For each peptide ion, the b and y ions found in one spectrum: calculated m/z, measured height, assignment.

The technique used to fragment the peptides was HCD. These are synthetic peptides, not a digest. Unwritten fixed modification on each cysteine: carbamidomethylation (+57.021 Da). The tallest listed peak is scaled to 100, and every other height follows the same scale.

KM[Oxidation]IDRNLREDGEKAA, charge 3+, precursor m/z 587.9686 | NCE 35
161.092 -> I=65.7 [y2+]
289.187 -> I=8.3 [y3+]
475.251 -> I=5.8 [y5+]
504.249 -> I=6.9 [b4+]
522.293 -> I=5.8 [b8++]
629.829 -> I=20.1 [y11++]
644.327 -> I=33.9 [b10++]
672.838 -> I=5.5 [b11++]
737.359 -> I=86.3 [b12++]
743.884 -> I=5.3 [y13++]
801.407 -> I=100.0 [b13++]
817.402 -> I=5.8 [y14++]

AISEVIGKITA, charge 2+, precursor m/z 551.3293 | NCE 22
185.128 -> I=44.3 [b2+]
191.103 -> I=66.0 [y2+]
272.160 -> I=11.6 [b3+]
304.187 -> I=8.0 [y3+]
351.231 -> I=1.7 [y7++]
399.740 -> I=7.6 [b8++]
401.203 -> I=19.8 [b4+]
432.282 -> I=7.8 [y4+]
456.282 -> I=5.5 [b9++]
459.269 -> I=23.4 [y9++]
489.303 -> I=70.8 [y5+]
500.271 -> I=54.8 [b5+]
506.806 -> I=55.1 [b10++]
515.811 -> I=3.1 [y10++]
602.387 -> I=84.0 [y6+]
613.356 -> I=27.0 [b6+]
670.377 -> I=6.9 [b7+]
701.456 -> I=36.5 [y7+]
798.472 -> I=19.9 [b8+]
830.498 -> I=14.4 [y8+]
911.556 -> I=84.7 [b9+]
917.530 -> I=100.0 [y9+]
1012.604 -> I=9.6 [b10+]

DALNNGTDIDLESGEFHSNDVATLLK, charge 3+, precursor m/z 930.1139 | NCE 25
147.113 -> I=5.7 [y1+]
187.071 -> I=41.1 [b2+]
260.197 -> I=6.7 [y2+]
300.155 -> I=37.3 [b3+]
373.281 -> I=3.8 [y3+]
414.198 -> I=12.7 [b4+]
474.329 -> I=5.0 [y4+]
528.241 -> I=14.6 [b5+]
549.301 -> I=5.0 [y10++]
644.434 -> I=7.9 [y6+]
715.867 -> I=7.4 [y13++]
759.383 -> I=25.0 [y14++]
801.337 -> I=4.9 [b8+]
823.905 -> I=20.8 [y15++]
880.447 -> I=25.9 [y16++]
914.421 -> I=4.2 [b9+]
937.960 -> I=73.5 [y17++]
960.536 -> I=9.5 [y9+]
994.502 -> I=43.2 [y18++]
1052.016 -> I=59.2 [y19++]
1097.595 -> I=5.3 [y10+]
1102.540 -> I=35.0 [y20++]
1131.050 -> I=100.0 [y21++]
1188.072 -> I=73.7 [y22++]
1208.530 -> I=4.3 [b23++]
1244.663 -> I=5.8 [y11+]
1245.093 -> I=68.3 [y23++]
1301.635 -> I=7.8 [y24++]
1430.727 -> I=4.0 [y13+]
1517.759 -> I=3.6 [y14+]

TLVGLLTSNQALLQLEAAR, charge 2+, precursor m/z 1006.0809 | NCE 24
175.119 -> I=17.0 [y1+]
215.139 -> I=23.4 [b2+]
246.156 -> I=17.2 [y2+]
314.207 -> I=9.3 [b3+]
317.193 -> I=33.3 [y3+]
371.229 -> I=20.9 [b4+]
446.236 -> I=38.0 [y4+]
484.313 -> I=45.6 [b5+]
559.320 -> I=41.7 [y5+]
597.397 -> I=33.6 [b6+]
613.846 -> I=0.6 [y11++]
657.362 -> I=0.7 [y12++]
687.378 -> I=57.0 [y6+]
698.445 -> I=18.8 [b7+]
707.886 -> I=2.6 [y13++]
764.428 -> I=5.6 [y14++]
785.477 -> I=4.0 [b8+]
800.462 -> I=56.7 [y7+]
820.970 -> I=5.0 [y15++]
849.481 -> I=14.5 [y16++]
899.015 -> I=25.5 [y17++]
899.520 -> I=35.0 [b9+]
913.547 -> I=36.3 [y8+]
955.557 -> I=0.8 [y18++]
984.584 -> I=46.7 [y9+]
1027.578 -> I=15.2 [b10+]
1098.615 -> I=15.3 [b11+]
1112.642 -> I=24.4 [y10+]
1211.699 -> I=13.5 [b12+]
1226.685 -> I=38.9 [y11+]
1313.717 -> I=63.1 [y12+]
1324.783 -> I=8.8 [b13+]
1414.765 -> I=100.0 [y13+]
1452.842 -> I=5.0 [b14+]
1527.849 -> I=47.2 [y14+]
1565.926 -> I=5.3 [b15+]
1640.933 -> I=3.6 [y15+]
1694.969 -> I=3.5 [b16+]
1697.954 -> I=11.5 [y16+]
1766.006 -> I=1.0 [b17+]
1797.023 -> I=1.9 [y17+]
1837.043 -> I=1.2 [b18+]

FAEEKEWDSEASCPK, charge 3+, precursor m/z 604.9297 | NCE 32
147.113 -> I=9.6 [y1+]
219.113 -> I=79.9 [b2+]
244.166 -> I=86.8 [y2+]
246.118 -> I=1.1 [y4++]
281.636 -> I=1.7 [y5++]
348.155 -> I=9.4 [b3+]
389.674 -> I=2.1 [y7++]
404.196 -> I=26.8 [y3+]
460.711 -> I=1.5 [b7++]
477.198 -> I=7.2 [b4+]
491.228 -> I=45.6 [y4+]
518.225 -> I=5.3 [b8++]
561.741 -> I=3.2 [b9++]
562.265 -> I=100.0 [y5+]
626.262 -> I=0.9 [b10++]
668.796 -> I=41.5 [y11++]
691.308 -> I=36.4 [y6+]
733.317 -> I=23.8 [y12++]
734.336 -> I=14.8 [b6+]
778.340 -> I=68.2 [y7+]
797.838 -> I=45.4 [y13++]
833.357 -> I=60.9 [y14++]
893.367 -> I=44.0 [y8+]
920.415 -> I=3.7 [b7+]
1035.442 -> I=7.7 [b8+]
1079.446 -> I=47.8 [y9+]
1122.474 -> I=2.2 [b9+]
1208.489 -> I=32.0 [y10+]
1251.516 -> I=1.2 [b10+]
1336.584 -> I=4.4 [y11+]

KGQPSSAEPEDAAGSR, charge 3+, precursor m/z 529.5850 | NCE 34
175.119 -> I=10.0 [y1+]
186.124 -> I=2.2 [b2+]
231.127 -> I=0.7 [y5++]
262.151 -> I=3.3 [y2+]
314.182 -> I=19.6 [b3+]
319.172 -> I=31.9 [y3+]
328.672 -> I=0.8 [b7++]
390.210 -> I=46.0 [y4+]
401.688 -> I=81.1 [y8++]
411.235 -> I=1.8 [b4+]
441.719 -> I=2.0 [b9++]
461.247 -> I=60.4 [y5+]
498.267 -> I=5.5 [b5+]
576.274 -> I=100.0 [y6+]
585.299 -> I=16.6 [b6+]
656.336 -> I=49.3 [b7+]
705.316 -> I=53.5 [y7+]
785.379 -> I=83.1 [b8+]
802.369 -> I=87.1 [y8+]
931.412 -> I=2.8 [y9+]
1011.474 -> I=2.5 [b10+]
1126.501 -> I=3.0 [b11+]

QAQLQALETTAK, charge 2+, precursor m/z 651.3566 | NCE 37
147.113 -> I=41.6 [y1+]
200.103 -> I=65.8 [b2+]
218.150 -> I=43.4 [y2+]
319.198 -> I=46.2 [y3+]
328.162 -> I=54.7 [b3+]
367.208 -> I=3.5 [y7++]
420.245 -> I=86.8 [y4+]
441.246 -> I=16.6 [b4+]
549.288 -> I=56.0 [y5+]
569.304 -> I=8.8 [b5+]
640.341 -> I=3.4 [b6+]
662.372 -> I=60.3 [y6+]
733.409 -> I=100.0 [y7+]
861.468 -> I=49.4 [y8+]
974.552 -> I=44.9 [y9+]
1102.610 -> I=17.8 [y10+]
1173.647 -> I=5.2 [y11+]

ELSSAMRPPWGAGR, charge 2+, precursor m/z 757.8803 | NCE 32
175.119 -> I=23.9 [y1+]
243.134 -> I=15.0 [b2+]
303.178 -> I=3.3 [y3+]
360.199 -> I=8.6 [y4+]
370.696 -> I=8.6 [y7++]
514.266 -> I=3.6 [y9++]
549.785 -> I=4.3 [y10++]
593.301 -> I=7.0 [y11++]
636.817 -> I=9.1 [y12++]
643.331 -> I=6.6 [y6+]
693.359 -> I=45.5 [y13++]
740.384 -> I=100.0 [y7+]
775.377 -> I=38.5 [b7+]
1212.583 -> I=7.0 [b11+]
1283.620 -> I=8.2 [b12+]
1340.642 -> I=9.1 [b13+]

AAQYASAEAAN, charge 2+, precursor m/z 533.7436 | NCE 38
133.061 -> I=100.0 [y1+]
136.074 -> I=4.5 [imm(Y)]
143.081 -> I=13.9 [b2+]
204.098 -> I=20.1 [y2+]
271.140 -> I=21.8 [b3+]
275.135 -> I=3.7 [y3+]
404.178 -> I=0.7 [y4+]
434.203 -> I=8.8 [b4+]
475.215 -> I=0.5 [y5+]
505.241 -> I=5.8 [b5+]
592.273 -> I=3.1 [b6+]
663.310 -> I=2.7 [b7+]
792.352 -> I=4.3 [b8+]
863.389 -> I=1.3 [b9+]

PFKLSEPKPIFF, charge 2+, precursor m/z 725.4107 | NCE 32
166.086 -> I=100.0 [y1+]
245.128 -> I=18.0 [b2+]
313.155 -> I=53.2 [y2+]
373.223 -> I=22.2 [b3+]
486.307 -> I=19.0 [b4+]
512.795 -> I=10.8 [b9++]
523.292 -> I=40.3 [y4+]
603.350 -> I=14.7 [y10++]
702.382 -> I=25.1 [b6+]
748.439 -> I=39.2 [y6+]
964.514 -> I=30.1 [y8+]
1077.598 -> I=23.1 [y9+]

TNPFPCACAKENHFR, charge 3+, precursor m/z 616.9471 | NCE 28
175.119 -> I=2.2 [y1+]
216.098 -> I=16.1 [b2+]
313.151 -> I=0.6 [b3+]
322.187 -> I=0.7 [y2+]
459.246 -> I=0.4 [y3+]
531.251 -> I=0.7 [y8++]
566.769 -> I=1.7 [y9++]
573.289 -> I=2.1 [y4+]
646.785 -> I=4.5 [y10++]
695.311 -> I=100.0 [y11++]
695.798 -> I=59.3 [b12++]
702.332 -> I=2.1 [y5+]
768.845 -> I=10.6 [y12++]
817.372 -> I=44.0 [y13++]
830.427 -> I=1.4 [y6+]
901.464 -> I=0.8 [y7+]
1061.495 -> I=2.2 [y8+]
1132.532 -> I=2.3 [y9+]
1389.615 -> I=2.3 [y11+]

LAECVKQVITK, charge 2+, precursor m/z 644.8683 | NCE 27
147.113 -> I=51.5 [y1+]
185.128 -> I=34.9 [b2+]
248.160 -> I=77.3 [y2+]
314.171 -> I=10.6 [b3+]
361.245 -> I=13.4 [y3+]
488.286 -> I=30.2 [y8++]
552.808 -> I=100.0 [y9++]
588.326 -> I=74.0 [y10++]
716.466 -> I=43.3 [y6+]
815.535 -> I=29.5 [y7+]
829.424 -> I=9.8 [b7+]
928.492 -> I=32.8 [b8+]
975.566 -> I=29.2 [y8+]
1041.576 -> I=46.7 [b9+]
1104.608 -> I=35.7 [y9+]